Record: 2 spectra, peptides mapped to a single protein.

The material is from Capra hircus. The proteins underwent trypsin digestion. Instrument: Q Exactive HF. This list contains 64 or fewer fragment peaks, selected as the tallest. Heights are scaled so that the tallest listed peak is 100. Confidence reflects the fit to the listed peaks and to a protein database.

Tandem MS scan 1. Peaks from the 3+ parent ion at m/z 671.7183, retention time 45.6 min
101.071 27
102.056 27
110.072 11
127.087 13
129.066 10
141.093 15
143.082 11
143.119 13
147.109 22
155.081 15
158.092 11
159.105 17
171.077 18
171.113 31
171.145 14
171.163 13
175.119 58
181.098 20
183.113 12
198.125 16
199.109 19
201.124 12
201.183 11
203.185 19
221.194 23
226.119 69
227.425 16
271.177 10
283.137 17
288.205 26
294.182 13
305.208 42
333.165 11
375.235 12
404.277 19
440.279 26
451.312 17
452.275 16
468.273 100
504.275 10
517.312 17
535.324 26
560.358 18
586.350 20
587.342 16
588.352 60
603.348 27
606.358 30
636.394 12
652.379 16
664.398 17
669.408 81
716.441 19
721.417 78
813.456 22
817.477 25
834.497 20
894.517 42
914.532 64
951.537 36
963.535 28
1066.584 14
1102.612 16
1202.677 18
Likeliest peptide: [iTRAQ8plex]-YPVGIEVGPQPQGVLR
Confidence: confident
Also possible: none
Ion assignments:
- y(1) +R, 175.12
- y(2) +L, 288.21
- y(6), 669.41
- y(8) +PQ, 894.52
- y(9) +G, 951.54
- b(1) +[iTRAQ8plex]-Y, 468.27
- b(3) +PV, 664.40
- b(4) +G, 721.42
- b(5) +I, 834.50
- b(6) +E, 963.54
- y(1)-NH3, 158.09
- y(2)-NH3, 271.18
- y(6)-NH3, 652.38
- a(1), 440.28
- a(3), 636.39
- imm. Q, 101.07
- imm. E, 102.06

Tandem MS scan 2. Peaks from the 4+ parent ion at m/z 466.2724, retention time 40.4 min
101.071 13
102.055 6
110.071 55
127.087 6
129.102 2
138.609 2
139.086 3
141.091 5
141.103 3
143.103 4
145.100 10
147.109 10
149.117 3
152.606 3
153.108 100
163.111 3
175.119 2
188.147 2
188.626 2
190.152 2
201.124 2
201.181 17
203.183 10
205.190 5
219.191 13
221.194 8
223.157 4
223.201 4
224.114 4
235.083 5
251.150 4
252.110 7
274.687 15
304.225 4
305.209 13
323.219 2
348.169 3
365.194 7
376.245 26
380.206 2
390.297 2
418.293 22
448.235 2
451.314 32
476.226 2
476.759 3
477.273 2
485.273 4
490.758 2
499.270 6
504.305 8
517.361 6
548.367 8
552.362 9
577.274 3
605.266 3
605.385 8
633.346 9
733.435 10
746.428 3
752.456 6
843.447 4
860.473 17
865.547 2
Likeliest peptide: [iTRAQ8plex]-AQEINHLFGPK[iTRAQ8plex]
Confidence: confident
Also possible: none
Ion assignments:
- y(1) +K[iTRAQ8plex], 451.31
- y(2) +P, 548.37
- y(2)++, 274.69
- y(3) +G, 605.39
- y(4) +F, 752.46
- y(5) +L, 865.55
- b(1) +[iTRAQ8plex]-A, 376.25
- b(2) +Q, 504.31
- b(3) +E, 633.35
- b(4) +I, 746.43
- b(5) +N, 860.47
- b(6)++ +H, 499.27
- b(5)-NH3, 843.45
- b(6)-NH3++, 490.76
- imm. Q, 101.07
- imm. E, 102.06
- imm. H, 110.07
- cleaved tag, 305.21

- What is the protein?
  Aspartoacylase (ASPA, A0A452G2W5).

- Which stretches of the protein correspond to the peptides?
  AQEINHLFGPK (93-103), YPVGIEVGPQPQGVLR (173-188).

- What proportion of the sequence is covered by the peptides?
  Coverage 9% (27/313 residues).